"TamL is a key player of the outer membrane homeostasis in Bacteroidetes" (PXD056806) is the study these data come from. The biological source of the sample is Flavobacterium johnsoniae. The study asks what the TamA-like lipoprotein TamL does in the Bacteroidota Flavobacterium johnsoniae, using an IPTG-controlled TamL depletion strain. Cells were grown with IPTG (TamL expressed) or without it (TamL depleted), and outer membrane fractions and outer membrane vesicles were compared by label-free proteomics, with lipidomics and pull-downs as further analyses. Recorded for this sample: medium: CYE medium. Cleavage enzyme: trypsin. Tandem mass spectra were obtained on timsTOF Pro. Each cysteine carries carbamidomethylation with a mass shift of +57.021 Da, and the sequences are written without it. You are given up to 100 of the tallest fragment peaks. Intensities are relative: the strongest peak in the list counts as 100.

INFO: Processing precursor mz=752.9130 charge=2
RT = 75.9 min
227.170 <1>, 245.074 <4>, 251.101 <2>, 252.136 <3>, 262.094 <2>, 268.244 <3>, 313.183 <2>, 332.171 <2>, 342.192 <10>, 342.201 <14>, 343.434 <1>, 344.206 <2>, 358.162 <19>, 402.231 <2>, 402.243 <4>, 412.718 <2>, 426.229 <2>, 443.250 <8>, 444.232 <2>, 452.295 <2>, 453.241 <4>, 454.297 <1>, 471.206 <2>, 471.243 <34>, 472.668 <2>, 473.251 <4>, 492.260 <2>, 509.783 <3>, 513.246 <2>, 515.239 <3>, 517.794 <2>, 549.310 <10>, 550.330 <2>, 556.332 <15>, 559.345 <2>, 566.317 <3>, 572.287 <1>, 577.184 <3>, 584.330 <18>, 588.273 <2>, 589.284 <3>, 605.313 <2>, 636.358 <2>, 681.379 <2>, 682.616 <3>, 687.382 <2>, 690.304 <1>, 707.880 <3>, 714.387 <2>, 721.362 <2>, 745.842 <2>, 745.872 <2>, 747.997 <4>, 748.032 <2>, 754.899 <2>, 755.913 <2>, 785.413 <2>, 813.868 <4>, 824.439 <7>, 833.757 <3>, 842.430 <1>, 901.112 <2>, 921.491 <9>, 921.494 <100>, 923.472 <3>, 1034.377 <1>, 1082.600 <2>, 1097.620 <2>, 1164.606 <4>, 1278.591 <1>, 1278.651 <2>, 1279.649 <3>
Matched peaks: 402.24 y3; 549.31 y4; 824.44 y6; 412.72 y6^2; 921.49 y7; 517.79 y8^2; 1278.65 y10; 342.20 b3; 471.24 b4; 584.33 b5; 681.38 b6; 453.24 b4-H2O; 566.32 b5-H2O; 443.25 a4; 556.33 a5; 245.07 DE internal; 358.16 IDE internal; 1279.65 y10 isotope
Best candidate: IIDEIPFQFQVR
Probability: 99%
Modifications: none; Formula: C71H109N17O19; Error: +1.9 ppm; Share of listed intensity explained: 65%; Bonds covered: 7 of 11; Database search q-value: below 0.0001; Residues the ladder does not order: F7-Q8, Q10-R12